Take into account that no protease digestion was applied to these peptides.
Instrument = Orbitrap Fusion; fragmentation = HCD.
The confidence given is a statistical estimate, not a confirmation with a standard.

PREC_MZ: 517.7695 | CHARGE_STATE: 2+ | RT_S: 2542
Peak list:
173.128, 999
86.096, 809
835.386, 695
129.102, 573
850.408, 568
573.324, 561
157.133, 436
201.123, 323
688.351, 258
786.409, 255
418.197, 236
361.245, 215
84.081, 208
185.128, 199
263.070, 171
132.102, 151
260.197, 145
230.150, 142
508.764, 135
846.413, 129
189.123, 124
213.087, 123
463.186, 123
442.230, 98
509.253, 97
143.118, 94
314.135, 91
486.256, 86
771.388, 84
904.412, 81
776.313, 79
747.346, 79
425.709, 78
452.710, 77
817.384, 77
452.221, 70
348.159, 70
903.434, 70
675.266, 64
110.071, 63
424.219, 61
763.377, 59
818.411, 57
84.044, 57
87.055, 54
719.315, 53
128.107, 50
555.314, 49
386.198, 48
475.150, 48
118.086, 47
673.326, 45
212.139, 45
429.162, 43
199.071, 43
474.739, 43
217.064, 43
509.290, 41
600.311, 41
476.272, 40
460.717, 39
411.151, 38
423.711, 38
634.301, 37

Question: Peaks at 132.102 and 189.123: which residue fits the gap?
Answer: They sit 57.021 apart, and that matches glycine (G) (residue mass 57.021).

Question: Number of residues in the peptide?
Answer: Length: 10 residues.

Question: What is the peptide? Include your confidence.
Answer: ALSGRDM[Oxidation]VGI
Probability correct: 99%

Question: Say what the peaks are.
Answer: 132.102 (y1 +I), 189.123 (y2 +G), 763.377 (y7), 850.408 (y8 +S), 425.709 (y8^2+), 185.128 (b2 +AL), 600.311 (b6), 747.346 (b7 +M[Oxidation]), 846.413 (b8 +V), 423.711 (b8^2+), 903.434 (b9 +G), 452.221 (b9^2+), 486.256 (y5-CH4SO), 688.351 (y6-H2O), 786.409 (y8-CH4SO), 157.133 (a2), 508.764 (precursor-H2O^2+), 509.253 (precursor-NH3^2+), 86.096 (imm. L/I)
Likely co-fragmented peptide: SLM[Oxidation]DPDTKL [z=2] - 201.123 (b2), 260.197 (y2), 348.159 (b3), 361.245 (y3), 463.186 (b4), 476.272 (y4), 573.324 (y5), 675.266 (b6), 776.313 (b7), 835.386 (y7), 904.412 (b8)